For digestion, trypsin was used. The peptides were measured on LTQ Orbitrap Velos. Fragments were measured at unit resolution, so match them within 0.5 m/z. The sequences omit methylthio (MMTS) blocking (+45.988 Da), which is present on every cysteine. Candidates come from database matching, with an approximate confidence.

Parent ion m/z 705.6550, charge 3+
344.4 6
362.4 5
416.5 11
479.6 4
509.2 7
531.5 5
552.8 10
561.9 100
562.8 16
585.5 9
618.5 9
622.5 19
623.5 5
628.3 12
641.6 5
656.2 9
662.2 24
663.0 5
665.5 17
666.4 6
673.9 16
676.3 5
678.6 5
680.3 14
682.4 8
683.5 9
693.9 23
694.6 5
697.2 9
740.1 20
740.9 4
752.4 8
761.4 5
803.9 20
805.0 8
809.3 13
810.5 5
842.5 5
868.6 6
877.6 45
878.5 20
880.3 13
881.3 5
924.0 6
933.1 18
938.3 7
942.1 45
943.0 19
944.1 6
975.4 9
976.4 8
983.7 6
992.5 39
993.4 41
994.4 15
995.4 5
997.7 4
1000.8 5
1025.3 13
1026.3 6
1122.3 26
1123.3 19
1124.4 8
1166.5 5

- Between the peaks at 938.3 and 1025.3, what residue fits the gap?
  The gap comes to 87.0. The residue that fits is serine (S), residue mass 87.0.

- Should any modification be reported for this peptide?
  No.

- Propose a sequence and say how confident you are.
  MTEFKDQLPSEECDKLR
Chance of being right: 99%

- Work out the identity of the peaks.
  b4+	509.2
y9-H2O++	552.8
y9++	561.9
y14+++	585.5
y10++	618.5
y15+++	628.3
y16+++ or y5-H2O+	662.2
y5+	680.3
y11++	682.4
y12++	740.1
b6+	752.4
y13++	803.9
y6+	809.3
y6+ isotope	810.5
y14++	877.6
b7+	880.3
b7+ isotope	881.3
y15-H2O++	933.1
y7+	938.3
y15++	942.1
b8-H2O+	975.4
y16++	992.5
b8+	993.4
b8+ isotope	994.4
y8+	1025.3
y8+ isotope	1026.3
y9+	1122.3
y9+ isotope	1123.3

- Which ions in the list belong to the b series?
  b4, b6, b7 and b8.

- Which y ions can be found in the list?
  y5, y6, y7, y8, y9, y10, y11, y12, y13, y14, y15 and y16.